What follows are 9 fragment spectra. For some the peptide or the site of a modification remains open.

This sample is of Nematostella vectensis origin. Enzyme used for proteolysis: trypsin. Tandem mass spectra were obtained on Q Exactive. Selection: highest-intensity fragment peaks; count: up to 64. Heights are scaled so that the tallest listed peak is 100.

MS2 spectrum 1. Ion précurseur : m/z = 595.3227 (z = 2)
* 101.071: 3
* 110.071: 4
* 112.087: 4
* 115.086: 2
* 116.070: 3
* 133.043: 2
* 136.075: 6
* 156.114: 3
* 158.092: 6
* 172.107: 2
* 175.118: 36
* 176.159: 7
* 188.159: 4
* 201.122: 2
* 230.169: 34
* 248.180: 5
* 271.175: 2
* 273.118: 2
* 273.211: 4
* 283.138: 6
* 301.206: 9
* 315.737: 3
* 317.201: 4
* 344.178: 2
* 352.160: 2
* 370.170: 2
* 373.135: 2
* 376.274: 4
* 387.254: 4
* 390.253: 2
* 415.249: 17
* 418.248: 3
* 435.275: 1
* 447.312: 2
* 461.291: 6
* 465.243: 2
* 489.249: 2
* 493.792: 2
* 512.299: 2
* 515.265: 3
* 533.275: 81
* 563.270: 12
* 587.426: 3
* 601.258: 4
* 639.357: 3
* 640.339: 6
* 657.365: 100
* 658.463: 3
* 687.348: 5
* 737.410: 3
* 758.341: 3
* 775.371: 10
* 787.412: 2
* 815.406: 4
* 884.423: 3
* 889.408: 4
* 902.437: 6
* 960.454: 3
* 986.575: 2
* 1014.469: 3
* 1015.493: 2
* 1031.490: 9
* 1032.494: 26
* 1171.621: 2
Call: [+229.1629]-STDPGQSIR, 95%
Chemical formula: C46[13C]4H85N14[15N]O18
Calculated mass: 1188.6302 Da
Cleavages seen: 7 of 8
Peak identities:
- imm Q, 101.07
- imm R-NH3, 112.09
- y1-NH3, 158.09
- y1, 175.12
- SI internal, 201.12
- cleaved tag, 230.17
- y2-NH3, 271.18
- GQS internal, 273.12
- PGQ internal, 283.14
- b1, 317.20
- PGQS internal, 370.17
- a2, 390.25
- b2, 418.25
- b3-H2O, 515.27
- b3, 533.28
- y6-H2O, 639.36
- y6-NH3, 640.34
- y6, 657.37
- b5, 687.35
- a6, 787.41
- b6, 815.41
- b7-H2O, 884.42
- b7, 902.44

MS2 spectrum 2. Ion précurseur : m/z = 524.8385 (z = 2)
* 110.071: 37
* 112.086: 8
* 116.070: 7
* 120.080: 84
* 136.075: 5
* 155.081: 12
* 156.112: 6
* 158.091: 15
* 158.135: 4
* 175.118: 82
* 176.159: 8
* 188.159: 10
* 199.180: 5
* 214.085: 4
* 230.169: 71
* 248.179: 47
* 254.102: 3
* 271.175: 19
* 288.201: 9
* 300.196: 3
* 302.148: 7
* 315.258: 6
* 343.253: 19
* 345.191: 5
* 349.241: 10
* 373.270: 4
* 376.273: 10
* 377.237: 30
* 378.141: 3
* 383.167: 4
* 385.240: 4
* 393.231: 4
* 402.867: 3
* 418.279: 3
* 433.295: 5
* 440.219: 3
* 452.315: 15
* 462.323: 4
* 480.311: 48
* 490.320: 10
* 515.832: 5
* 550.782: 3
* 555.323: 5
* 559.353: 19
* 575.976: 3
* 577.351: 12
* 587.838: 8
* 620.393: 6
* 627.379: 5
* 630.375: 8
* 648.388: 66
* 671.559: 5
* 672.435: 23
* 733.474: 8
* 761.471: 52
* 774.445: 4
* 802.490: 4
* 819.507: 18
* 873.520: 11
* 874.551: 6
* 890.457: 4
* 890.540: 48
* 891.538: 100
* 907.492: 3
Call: [+229.1629]-FISALIR, 75%; or something else, 25%
Peak identities:
- imm R-NH3, 112.09
- imm F, 120.08
- y1-NH3, 158.09
- y1, 175.12
- cleaved tag, 230.17
- y2-NH3, 271.18
- y2, 288.20
- a1, 349.24
- b1, 377.24
- ISAL internal, 385.24
- a2, 462.32
- b2, 490.32
- precursor-H2O++, 515.83
- y5, 559.35
- b3, 577.35
- a4, 620.39
- b4-H2O, 630.38
- b4, 648.39
- y6, 672.44
- a5, 733.47
- b5, 761.47
- b6, 874.55

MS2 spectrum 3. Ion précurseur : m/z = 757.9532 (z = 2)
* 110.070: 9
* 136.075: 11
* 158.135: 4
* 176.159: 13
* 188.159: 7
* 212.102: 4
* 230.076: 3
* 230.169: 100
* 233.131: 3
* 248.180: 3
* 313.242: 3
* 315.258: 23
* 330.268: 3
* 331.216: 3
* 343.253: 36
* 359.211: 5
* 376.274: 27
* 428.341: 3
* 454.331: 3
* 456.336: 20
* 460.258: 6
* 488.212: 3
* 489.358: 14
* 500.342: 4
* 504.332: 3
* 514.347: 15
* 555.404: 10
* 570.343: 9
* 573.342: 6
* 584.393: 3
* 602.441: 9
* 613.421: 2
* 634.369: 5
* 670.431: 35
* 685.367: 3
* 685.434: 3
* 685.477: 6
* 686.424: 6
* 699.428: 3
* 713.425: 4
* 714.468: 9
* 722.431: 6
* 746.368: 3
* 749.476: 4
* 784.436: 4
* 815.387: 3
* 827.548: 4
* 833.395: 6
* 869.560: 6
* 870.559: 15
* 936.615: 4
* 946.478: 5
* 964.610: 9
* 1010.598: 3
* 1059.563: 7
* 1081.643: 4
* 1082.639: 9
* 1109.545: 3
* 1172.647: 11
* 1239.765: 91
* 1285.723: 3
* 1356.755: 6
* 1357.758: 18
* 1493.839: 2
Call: [+229.1629]-IIVDK[+229.1629]PDWA, 90%
Chemical formula: C66[13C]8H117N13[15N]2O18
Calculated mass: 1513.8910 Da
Cleavages seen: 7 of 8
Peak identities:
- cleaved tag, 230.17
- a1, 315.26
- b1, 343.25
- a2, 428.34
- b2, 456.34
- y4, 488.21
- b5++, 514.35
- b3, 555.40
- DK[+229.1629]P internal, 570.34
- b4, 670.43
- DK[+229.1629]PD internal, 685.37
- b8++, 713.43
- y7, 1059.56
- y8, 1172.65
- b7, 1239.77

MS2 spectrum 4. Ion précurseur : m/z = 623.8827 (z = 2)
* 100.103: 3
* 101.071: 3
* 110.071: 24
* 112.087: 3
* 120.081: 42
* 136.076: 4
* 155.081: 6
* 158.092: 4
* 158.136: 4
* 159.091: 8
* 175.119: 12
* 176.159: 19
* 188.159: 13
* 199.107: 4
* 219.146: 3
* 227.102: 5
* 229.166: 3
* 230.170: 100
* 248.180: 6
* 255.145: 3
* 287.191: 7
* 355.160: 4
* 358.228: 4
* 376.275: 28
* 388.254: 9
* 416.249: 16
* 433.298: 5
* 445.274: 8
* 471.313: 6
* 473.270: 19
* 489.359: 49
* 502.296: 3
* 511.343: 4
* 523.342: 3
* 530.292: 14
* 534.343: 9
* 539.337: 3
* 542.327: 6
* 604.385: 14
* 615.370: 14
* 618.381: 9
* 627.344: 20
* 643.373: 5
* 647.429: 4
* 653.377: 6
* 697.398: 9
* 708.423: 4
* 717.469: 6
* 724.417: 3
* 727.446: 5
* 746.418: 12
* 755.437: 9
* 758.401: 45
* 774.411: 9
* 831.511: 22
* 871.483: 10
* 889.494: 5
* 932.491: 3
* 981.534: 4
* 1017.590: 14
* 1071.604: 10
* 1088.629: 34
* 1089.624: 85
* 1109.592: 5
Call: [+229.1629]-WGGVELK[+229.1629], 40%; or something else, 60%
Peak identities:
- imm W, 159.09
- cleaved tag, 230.17
- y1, 376.28
- a1, 388.25
- b1, 416.25
- a2, 445.27
- b2, 473.27
- y2, 489.36
- a3, 502.30
- b3, 530.29
- precursor-NH3++, 615.37
- y4, 717.47
- b5, 758.40
- y6, 831.51
- b6, 871.48

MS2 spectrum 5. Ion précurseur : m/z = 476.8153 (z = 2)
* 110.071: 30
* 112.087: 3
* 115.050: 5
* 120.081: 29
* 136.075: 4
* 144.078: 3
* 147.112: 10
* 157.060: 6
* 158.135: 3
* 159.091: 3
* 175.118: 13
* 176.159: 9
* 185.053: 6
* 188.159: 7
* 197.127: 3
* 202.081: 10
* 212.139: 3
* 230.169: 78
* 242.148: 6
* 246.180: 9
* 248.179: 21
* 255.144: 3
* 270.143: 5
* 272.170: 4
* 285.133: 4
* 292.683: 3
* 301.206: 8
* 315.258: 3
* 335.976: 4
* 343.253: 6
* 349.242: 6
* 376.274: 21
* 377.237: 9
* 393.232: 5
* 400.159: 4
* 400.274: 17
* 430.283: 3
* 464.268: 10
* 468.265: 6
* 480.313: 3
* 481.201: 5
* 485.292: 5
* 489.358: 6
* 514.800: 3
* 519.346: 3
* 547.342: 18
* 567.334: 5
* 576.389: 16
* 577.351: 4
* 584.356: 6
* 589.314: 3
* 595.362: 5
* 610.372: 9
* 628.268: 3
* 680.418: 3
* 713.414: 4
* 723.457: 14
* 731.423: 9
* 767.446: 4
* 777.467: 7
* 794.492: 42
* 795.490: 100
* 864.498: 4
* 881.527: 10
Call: unassigned

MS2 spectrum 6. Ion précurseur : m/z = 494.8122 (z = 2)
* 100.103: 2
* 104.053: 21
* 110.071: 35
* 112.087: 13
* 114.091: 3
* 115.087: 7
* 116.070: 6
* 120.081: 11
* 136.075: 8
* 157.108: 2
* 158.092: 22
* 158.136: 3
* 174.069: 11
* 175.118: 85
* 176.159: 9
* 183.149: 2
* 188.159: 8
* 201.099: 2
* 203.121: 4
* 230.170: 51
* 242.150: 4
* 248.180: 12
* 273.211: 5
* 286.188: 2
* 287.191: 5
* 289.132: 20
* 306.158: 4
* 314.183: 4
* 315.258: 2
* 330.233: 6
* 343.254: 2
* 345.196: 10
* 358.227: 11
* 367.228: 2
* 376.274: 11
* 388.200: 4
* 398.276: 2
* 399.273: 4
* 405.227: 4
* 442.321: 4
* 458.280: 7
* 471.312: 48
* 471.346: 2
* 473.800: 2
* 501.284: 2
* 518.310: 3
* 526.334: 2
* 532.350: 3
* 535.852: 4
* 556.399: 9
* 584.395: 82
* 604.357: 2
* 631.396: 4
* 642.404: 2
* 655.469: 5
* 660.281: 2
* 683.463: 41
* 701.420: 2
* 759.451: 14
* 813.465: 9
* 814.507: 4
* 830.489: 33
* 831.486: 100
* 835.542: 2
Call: [+229.1629]-GALLVMR, 95%
Chemical formula: C41[13C]4H82N11[15N]O10S
Calculated mass: 987.6102 Da
Cleavages seen: 6 of 6
Peak identities:
- imm M, 104.05
- imm R-NH3, 112.09
- y1-H2O, 157.11
- y1-NH3, 158.09
- y1, 175.12
- cleaved tag, 230.17
- b1, 287.19
- y2-NH3, 289.13
- y2, 306.16
- a2, 330.23
- b2, 358.23
- y3-NH3, 388.20
- y3, 405.23
- b3, 471.31
- y4-NH3, 501.28
- y4, 518.31
- a4, 556.40
- b4, 584.40
- y5, 631.40
- a5, 655.47
- b5, 683.46
- b6, 814.51

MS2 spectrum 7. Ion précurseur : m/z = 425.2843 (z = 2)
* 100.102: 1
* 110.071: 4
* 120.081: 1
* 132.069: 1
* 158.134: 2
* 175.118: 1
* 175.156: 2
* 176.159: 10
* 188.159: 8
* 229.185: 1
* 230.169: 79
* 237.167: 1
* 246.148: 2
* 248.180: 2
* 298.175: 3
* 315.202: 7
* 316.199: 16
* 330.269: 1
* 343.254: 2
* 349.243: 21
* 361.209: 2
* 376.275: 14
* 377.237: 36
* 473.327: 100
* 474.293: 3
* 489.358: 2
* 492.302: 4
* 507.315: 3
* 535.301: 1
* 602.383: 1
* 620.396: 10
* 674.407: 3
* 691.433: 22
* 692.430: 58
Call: unidentified

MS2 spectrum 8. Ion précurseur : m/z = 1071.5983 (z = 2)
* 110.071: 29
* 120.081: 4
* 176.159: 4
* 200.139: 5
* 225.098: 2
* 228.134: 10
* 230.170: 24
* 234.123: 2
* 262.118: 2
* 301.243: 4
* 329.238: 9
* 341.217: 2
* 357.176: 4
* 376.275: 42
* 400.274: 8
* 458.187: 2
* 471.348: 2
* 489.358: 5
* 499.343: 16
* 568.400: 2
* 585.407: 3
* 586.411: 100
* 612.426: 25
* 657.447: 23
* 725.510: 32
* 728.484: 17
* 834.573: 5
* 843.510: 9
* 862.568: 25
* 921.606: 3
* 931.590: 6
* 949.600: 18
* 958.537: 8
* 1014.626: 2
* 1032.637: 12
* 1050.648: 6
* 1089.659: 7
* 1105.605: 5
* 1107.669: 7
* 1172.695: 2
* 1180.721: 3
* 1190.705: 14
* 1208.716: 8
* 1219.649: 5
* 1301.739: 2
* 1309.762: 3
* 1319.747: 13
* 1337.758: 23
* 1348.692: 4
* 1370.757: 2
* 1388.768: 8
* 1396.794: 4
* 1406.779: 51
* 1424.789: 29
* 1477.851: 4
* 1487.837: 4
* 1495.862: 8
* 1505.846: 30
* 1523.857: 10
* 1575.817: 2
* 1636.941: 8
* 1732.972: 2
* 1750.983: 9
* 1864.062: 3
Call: no reliable match

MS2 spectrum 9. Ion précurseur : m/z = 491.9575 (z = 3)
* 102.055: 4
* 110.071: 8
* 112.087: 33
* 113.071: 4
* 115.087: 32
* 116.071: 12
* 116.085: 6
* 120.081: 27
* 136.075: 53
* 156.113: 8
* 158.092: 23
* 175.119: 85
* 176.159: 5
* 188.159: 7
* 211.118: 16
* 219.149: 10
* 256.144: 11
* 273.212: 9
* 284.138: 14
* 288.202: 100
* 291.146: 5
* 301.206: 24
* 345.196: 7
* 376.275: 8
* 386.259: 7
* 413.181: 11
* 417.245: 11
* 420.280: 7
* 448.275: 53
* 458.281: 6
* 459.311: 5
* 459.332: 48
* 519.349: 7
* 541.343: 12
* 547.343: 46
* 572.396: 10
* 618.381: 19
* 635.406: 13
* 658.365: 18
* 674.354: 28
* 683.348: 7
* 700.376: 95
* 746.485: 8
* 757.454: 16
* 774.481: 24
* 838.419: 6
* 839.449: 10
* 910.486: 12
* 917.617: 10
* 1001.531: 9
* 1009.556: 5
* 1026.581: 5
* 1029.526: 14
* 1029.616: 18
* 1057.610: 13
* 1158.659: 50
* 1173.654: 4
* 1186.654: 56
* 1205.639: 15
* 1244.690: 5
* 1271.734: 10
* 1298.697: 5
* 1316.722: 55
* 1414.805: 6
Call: no confident match